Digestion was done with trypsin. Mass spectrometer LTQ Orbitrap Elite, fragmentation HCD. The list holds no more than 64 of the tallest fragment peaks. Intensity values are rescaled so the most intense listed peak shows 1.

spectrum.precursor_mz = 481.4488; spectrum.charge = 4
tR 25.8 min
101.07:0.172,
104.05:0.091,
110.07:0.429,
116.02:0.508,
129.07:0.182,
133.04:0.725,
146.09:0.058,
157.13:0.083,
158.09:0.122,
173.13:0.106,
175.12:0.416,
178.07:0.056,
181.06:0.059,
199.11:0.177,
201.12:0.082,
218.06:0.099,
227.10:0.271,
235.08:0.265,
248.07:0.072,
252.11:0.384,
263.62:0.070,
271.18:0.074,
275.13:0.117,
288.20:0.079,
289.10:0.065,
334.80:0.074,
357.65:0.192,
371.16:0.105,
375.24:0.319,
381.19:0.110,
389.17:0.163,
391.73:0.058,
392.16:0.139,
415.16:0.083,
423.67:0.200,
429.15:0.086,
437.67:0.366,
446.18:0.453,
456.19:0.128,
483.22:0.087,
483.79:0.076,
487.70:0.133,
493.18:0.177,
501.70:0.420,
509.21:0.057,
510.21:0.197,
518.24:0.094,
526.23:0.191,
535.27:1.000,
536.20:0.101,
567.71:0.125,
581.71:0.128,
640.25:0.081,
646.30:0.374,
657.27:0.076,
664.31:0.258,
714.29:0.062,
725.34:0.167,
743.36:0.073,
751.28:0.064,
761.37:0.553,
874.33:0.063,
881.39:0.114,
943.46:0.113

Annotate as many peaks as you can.
175.12	y1
288.20	y2
375.24	y3
535.27	y4
664.31	y5
761.37	y6
381.19	y6++
252.11	b2
389.17	b3
526.23	b4
263.62	b4++
657.27	b5
714.29	b6
357.65	b6++
874.33	b7
437.67	b7++
501.70	b8++
334.80	b8+++
581.71	b9++
158.09	y1-NH3
271.18	y2-NH3
518.24	y4-NH3
646.30	y5-H2O
743.36	y6-H2O
235.08	b2-NH3
371.16	b3-H2O
509.21	b4-NH3
640.25	b5-NH3
429.15	b7-NH3++
493.18	b8-NH3++
173.13	int SL-CO
199.11	int PE-CO
201.12	int SL
218.06	int GC(cam)
227.10	int PE
248.07	int C(cam)S
275.13	int HH
289.10	int C(cam)Q
101.07	imm. Q
104.05	imm. M
110.07	imm. H
133.04	imm. C(cam)

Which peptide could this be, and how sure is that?
NHHHMGC(cam)QC(cam)PEC(cam)SLR (confidence 0.99)

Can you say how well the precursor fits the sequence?
The mass error is +5.6 ppm, as the calculated m/z is 481.4461.

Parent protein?
Uncharacterized protein (CAALFM_C200760CA, Q5AD19), residues 63 to 77.

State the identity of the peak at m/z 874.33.
It is b7 at m/z 874.33: the first 7 residues (NHHHMGC), charge 1+.